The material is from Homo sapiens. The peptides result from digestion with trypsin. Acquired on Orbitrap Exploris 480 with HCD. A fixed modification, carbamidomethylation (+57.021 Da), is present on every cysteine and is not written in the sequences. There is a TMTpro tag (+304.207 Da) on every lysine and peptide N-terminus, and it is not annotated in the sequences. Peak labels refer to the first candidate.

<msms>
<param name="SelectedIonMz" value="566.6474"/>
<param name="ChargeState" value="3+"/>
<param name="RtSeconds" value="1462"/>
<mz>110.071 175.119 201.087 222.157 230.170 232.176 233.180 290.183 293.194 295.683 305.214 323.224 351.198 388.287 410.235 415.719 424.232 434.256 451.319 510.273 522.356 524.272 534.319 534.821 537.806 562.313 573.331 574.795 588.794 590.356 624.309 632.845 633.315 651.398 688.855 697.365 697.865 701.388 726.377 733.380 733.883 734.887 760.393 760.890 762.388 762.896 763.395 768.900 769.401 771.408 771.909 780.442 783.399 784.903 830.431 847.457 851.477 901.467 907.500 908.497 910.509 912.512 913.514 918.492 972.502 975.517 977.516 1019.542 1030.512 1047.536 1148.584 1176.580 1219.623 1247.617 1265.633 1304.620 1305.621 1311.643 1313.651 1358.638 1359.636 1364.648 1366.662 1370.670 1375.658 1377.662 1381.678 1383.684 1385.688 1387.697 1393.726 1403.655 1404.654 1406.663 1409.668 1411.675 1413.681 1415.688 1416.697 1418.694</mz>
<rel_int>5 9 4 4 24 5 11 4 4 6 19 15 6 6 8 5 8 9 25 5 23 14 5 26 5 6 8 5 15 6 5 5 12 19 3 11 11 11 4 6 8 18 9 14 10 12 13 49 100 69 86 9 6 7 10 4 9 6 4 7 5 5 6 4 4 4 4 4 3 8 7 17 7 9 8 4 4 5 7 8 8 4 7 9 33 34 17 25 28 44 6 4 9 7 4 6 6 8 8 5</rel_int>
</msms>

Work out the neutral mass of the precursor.
It comes to 1696.920 Da, via (m/z − 1.00728) × 3.

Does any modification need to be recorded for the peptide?
No reportable modification.

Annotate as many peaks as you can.
295.68: b2^2+; 305.21: cleaved tag; 351.20: b3-NH3^2+; 415.72: b4-NH3^2+; 424.23: b4^2+; 434.26: b1; 451.32: y1; 522.36: y2; 524.27: b6^2+; 573.33: b2-NH3; 588.79: b7^2+; 590.36: b2; 624.31: b8^2+; 632.85: y8^2+; 651.40: y3; 701.39: b3-NH3; 780.44: y4; 830.43: b4-NH3; 847.46: b4; 851.48: y5; 901.47: b5-NH3; 918.49: b5; 1019.54: a6; 1030.51: b6-NH3; 1047.54: b6; 1148.58: a7; 1176.58: b7; 1219.62: a8; 1247.62: b8

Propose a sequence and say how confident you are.
#1 ERQEAEEAK	very strong, 99%

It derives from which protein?
Moesin (MSN, P26038), residues 392 to 400.